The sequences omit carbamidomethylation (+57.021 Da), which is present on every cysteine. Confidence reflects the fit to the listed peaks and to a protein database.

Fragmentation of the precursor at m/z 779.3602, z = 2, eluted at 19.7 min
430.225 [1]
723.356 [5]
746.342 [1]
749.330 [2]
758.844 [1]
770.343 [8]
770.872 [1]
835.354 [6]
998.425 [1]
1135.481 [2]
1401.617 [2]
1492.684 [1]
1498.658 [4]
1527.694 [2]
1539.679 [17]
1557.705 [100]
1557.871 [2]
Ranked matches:
* RPEYSSDYHFTR (0.90)
Modifications: none | Molecular formula: C69H96N20O22 | Theoretical neutral mass: 1556.7008 Da | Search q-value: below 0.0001 | Measured neutral mass: 1556.706 Da | Stretches of unproven order: P2-D7, F10-R12
Assigned peaks:
* 723.356 = y5
* 770.343 = prec-H2O++
* 835.354 = b7
* 998.425 = b8
* 1135.481 = b9
* 1401.617 = y11
* 1557.705 = prec

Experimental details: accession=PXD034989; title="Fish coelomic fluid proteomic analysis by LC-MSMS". Protease used: trypsin. Spectra were acquired on timsTOF Pro.